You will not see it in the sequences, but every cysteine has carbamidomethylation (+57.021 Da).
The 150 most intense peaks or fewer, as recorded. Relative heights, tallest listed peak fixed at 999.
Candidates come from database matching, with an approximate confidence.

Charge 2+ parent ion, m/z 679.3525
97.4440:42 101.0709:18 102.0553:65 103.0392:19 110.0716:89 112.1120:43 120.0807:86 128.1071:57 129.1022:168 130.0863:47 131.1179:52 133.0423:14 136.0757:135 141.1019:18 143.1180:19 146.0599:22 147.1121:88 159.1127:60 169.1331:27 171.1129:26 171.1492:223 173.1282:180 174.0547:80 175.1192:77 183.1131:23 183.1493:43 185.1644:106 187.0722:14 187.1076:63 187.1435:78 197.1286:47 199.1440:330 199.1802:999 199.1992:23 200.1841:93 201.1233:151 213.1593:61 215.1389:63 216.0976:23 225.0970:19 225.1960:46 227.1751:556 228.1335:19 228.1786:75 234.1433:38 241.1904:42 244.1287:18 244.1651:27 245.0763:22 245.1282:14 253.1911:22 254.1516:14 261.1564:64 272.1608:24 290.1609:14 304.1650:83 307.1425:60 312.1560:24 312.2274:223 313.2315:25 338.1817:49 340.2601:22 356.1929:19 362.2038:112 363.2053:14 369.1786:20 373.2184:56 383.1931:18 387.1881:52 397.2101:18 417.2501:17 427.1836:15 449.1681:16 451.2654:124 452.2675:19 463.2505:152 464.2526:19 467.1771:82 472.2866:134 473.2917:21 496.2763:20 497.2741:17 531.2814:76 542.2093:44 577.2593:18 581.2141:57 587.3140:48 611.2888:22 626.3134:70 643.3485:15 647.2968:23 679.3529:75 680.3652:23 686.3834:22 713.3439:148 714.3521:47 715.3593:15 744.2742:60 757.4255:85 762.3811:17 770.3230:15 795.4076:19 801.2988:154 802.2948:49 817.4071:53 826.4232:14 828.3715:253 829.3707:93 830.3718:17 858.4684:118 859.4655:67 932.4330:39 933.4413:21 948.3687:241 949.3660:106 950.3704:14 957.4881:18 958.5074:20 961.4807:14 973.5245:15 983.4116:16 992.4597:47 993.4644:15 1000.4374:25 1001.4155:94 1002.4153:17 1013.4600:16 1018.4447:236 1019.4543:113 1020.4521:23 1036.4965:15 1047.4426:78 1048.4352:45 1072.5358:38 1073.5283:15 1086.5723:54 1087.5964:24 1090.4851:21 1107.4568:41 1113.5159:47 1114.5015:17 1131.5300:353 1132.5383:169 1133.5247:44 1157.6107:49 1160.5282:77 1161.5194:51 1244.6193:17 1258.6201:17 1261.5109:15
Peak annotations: 129.1022 y1-H2O | 136.0757 imm Y | 147.1121 y1 | 120.0807 imm F | 679.3529 p++ | 626.3134 y5-NH3 | 187.1076 b2 | 159.1127 a2 | 130.0863 y1-NH3 | 1072.5358 y9 | 234.1433 y2 | 496.2763 y4 | 383.1931 b4-H2O | 397.2101 y3 | 957.4881 y8 | 1258.6201 y11 | 643.3485 y5 | 961.4807 b9
Proposed sequence: VSVDSNLFVYSK
Confidence in the match: probable
Calculated monoisotopic mass: 1356.6925 Da
Matched intensity: 10%
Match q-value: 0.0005
Source protein: DmX-like protein 2 (Dmxl2, Q8BPN8)
Species: Mus musculus

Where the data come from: The analysed material came from Mus musculus. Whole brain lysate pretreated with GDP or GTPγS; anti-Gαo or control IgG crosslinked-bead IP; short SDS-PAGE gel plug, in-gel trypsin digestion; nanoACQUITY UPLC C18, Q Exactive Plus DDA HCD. Sample conditions: material: whole brain lysate immunoprecipitate; treatment: anti-Gαo IP, GDP; dose: 100 µM nucleotide; extract: gel plug in-gel tryptic digest. Peptides were produced with trypsin as the protease. Precursors were fragmented using HCD; instrument: Q Exactive Plus.